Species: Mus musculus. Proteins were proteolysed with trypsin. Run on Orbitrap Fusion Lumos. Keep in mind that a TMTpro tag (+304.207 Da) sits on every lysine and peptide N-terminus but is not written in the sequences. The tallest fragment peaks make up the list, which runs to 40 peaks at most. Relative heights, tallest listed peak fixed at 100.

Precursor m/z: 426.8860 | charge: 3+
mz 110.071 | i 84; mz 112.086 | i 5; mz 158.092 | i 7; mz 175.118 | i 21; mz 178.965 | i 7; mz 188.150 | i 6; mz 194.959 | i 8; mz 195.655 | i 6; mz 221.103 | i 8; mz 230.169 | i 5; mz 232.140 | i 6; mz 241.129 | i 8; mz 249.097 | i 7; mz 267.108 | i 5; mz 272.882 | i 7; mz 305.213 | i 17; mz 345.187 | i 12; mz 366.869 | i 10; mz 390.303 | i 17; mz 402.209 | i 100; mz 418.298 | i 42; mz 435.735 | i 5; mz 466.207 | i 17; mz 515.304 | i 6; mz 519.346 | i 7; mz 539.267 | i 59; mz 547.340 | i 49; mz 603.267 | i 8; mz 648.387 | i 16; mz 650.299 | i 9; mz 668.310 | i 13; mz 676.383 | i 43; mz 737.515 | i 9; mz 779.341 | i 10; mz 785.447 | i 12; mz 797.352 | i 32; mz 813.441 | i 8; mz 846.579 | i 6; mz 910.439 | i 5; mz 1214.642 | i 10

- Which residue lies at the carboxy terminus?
  R, that is, arginine.

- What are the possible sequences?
  IEEHGSM(ox)R
How sure: high, 99%

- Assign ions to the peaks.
  110.071 → imm(H)
112.086 → imm(R-NH3)
158.092 → y1-NH3
175.118 → y1
249.097 → int(EH-H2O)
267.108 → int(EH)
305.213 → tag ion
345.187 → y3-CH4SO
390.303 → a1
402.209 → y4-CH4SO
418.298 → b1
435.735 → b5^2
466.207 → y4
519.346 → a2
539.267 → y5-CH4SO
547.340 → b2
603.267 → y5
648.387 → a3
668.310 → y6-CH4SO
676.383 → b3
785.447 → a4
797.352 → y7-CH4SO
813.441 → b4

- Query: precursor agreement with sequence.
  Theoretical m/z = 426.8859, thus error = +0.2 ppm.

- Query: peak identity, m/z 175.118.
  m/z 175.118 is y1: the last residue (R), charge 1+.